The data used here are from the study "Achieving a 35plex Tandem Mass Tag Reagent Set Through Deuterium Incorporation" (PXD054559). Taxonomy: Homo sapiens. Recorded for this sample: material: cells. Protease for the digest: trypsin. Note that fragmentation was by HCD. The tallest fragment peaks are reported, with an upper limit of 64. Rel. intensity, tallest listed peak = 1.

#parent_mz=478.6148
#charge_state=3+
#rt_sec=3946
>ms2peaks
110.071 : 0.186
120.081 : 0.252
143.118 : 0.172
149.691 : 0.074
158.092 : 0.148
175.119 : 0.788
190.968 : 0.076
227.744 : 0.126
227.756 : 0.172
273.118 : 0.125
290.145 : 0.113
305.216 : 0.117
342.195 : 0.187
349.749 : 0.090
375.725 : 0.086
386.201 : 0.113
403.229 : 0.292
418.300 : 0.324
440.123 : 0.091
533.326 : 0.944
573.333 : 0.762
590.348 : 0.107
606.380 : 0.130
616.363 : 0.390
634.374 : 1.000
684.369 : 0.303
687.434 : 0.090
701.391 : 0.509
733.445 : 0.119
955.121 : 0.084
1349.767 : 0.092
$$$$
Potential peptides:
#1 [+304.2071]-LDTVQGILDR 99%
PTMs: a TMTpro tag on the N-terminus; Theoretical neutral mass: 1432.8210 Da; Explained intensity: 79%; Backbone bonds with an ion: 8 of 9; Measured neutral mass: 1432.823 Da; Order taken from the database: G6-I7
What each peak is: [(634.37, "b3"), (533.33, "b2"), (175.12, "y1"), (573.33, "y5"), (701.39, "y6"), (616.36, "b3-H2O"), (418.30, "b1"), (684.37, "y6-NH3"), (403.23, "y3"), (342.20, "y6-H2O^2"), (158.09, "y1-NH3"), (606.38, "a3"), (273.12, "y2-NH3"), (733.45, "b4"), (305.22, "intact tag"), (386.20, "y3-NH3"), (290.15, "y2")]